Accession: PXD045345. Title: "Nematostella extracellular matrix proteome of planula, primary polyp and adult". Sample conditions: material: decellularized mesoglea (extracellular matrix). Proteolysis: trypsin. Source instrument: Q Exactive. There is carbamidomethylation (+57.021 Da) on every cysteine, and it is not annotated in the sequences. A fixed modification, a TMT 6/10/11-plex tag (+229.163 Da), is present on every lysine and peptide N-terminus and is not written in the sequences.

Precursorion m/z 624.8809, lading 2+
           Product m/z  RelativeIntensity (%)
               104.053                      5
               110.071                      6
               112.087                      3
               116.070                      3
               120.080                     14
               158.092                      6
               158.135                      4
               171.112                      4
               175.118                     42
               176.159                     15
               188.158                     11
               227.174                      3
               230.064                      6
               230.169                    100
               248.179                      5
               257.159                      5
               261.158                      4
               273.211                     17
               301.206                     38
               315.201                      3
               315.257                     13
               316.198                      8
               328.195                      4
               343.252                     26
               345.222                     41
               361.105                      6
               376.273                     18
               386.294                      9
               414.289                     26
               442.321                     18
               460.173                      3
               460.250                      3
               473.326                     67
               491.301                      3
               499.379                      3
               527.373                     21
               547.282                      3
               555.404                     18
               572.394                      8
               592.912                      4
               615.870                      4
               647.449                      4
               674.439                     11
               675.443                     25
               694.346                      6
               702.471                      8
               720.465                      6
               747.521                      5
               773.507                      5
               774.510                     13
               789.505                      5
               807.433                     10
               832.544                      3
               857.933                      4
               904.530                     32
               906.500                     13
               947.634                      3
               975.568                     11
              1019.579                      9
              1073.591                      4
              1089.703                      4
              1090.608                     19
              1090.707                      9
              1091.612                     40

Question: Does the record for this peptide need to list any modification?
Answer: No, none to report.

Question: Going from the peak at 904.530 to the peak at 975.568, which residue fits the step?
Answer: With a residue mass of 71.037, alanine (A) matches the gap of 71.038.

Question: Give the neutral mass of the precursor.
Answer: 1247.747 Da, i.e. (m/z − 1.00728) × 2.

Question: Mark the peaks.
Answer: [(112.087, "immonium R-NH3"), (120.080, "immonium F"), (158.092, "y(1)-NH3"), (175.118, "y(1)"), (230.169, "tag ion"), (257.159, "y(2)-NH3"), (315.257, "a(1)"), (328.195, "y(3)-NH3"), (343.252, "b(1)"), (345.222, "y(3)"), (442.321, "b(2)"), (460.250, "y(4)"), (547.282, "y(5)"), (555.404, "b(3)"), (615.870, "precursor-H2O 2+"), (694.346, "y(6)"), (702.471, "b(4)"), (789.505, "b(5)"), (807.433, "y(7)"), (904.530, "b(6)"), (906.500, "y(8)"), (975.568, "b(7)")]

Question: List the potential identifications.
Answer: LVLFSDAVR
Posterior probability: 99%

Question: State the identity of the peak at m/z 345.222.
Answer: m/z: 345.222 | Ion: y(3) | Description: the last 3 residues (AVR), charge 1+

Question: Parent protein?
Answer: Dynein heavy chain (NEMVEDRAFT_v1g229146, A7S0Y2), residues 108 to 116.

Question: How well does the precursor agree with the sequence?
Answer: Theory gives m/z 624.8793; the error is then +2.5 ppm.

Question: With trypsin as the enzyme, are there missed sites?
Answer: Count: 0.